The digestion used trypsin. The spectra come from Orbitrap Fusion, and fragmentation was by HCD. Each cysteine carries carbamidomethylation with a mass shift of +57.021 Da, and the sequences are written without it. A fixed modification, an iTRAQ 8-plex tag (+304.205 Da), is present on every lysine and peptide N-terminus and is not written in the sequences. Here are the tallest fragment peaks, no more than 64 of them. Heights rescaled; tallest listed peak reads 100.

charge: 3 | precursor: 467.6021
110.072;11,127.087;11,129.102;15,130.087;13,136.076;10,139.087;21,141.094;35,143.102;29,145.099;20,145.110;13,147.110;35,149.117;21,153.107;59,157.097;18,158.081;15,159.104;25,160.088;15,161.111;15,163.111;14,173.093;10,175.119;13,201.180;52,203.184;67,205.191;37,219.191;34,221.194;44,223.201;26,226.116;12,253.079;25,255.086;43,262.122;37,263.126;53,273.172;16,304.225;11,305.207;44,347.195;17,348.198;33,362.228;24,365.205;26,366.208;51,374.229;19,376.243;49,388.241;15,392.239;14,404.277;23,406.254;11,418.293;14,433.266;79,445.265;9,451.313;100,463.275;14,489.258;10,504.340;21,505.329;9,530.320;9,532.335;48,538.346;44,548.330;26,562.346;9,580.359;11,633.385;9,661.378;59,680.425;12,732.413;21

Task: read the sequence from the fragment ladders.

The precursor's neutral mass is 1399.784 Da, given m/z 467.6021 and charge 3+.

The b-ion series, read from the N-terminus, with a start of 1.007 (one proton):
b1 376.243: +375.236 = A with the terminal +304.21
b2 433.266: +57.023 = G
b3 532.335: +99.069 = V
b4 661.378: +129.043 = E
b5 732.413: +71.035 = A
From the last b ion to the whole peptide (MH+, less water): 650.37 = an unassigned stretch

Partial sequence: AGVEA(650.37 Da).

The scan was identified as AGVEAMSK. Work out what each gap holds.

- MSK[iTRAQ8plex]: calculated 650.373, observed 650.37
Whole peptide: calculated 1399.795 Da, measured 1399.784.

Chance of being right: 99%
Ions assigned:
305.207 → tag ion
376.243 → b1
433.266 → b2
451.313 → y1
504.340 → a3
532.335 → b3
538.346 → y2
633.385 → a4
661.378 → b4
732.413 → b5